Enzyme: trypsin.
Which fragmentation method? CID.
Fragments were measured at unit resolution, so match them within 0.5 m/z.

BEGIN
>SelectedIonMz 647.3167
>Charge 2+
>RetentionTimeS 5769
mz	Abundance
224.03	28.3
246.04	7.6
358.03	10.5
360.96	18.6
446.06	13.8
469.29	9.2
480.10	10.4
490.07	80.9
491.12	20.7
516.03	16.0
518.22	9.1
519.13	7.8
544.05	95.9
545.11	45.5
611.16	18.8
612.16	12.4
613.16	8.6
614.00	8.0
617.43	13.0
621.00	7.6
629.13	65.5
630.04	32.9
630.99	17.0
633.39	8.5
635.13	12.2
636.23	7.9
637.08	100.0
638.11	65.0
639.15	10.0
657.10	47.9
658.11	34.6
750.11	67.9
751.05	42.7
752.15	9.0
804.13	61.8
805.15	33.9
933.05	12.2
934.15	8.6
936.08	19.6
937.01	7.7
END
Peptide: (pyro)-QFVWLFEDAR
Est. probability: 99%
Mods: cyclisation to pyroglutamate on the N-terminus
Molecular formula: C63H84N14O16
Explained intensity: 64%
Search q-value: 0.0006
Precursor neutral mass: 1292.619 Da
Matched peaks: y2 +AR 246.04; y3 +D 360.96; y4 +E 490.07; y5 +F 637.08; y6 +L 750.11; y7 +W 936.08; y8++ +V 518.22; b3 +(pyro)-QFV 358.03; b4 +W 544.05; b5 +L 657.10; b6 +F 804.13; b7 +E 933.05; a4 516.03; y4 iso1 491.12; b4 iso1 545.11; y6 iso1 751.05; b6 iso1 805.15; b7 iso1 934.15; y7 iso1 937.01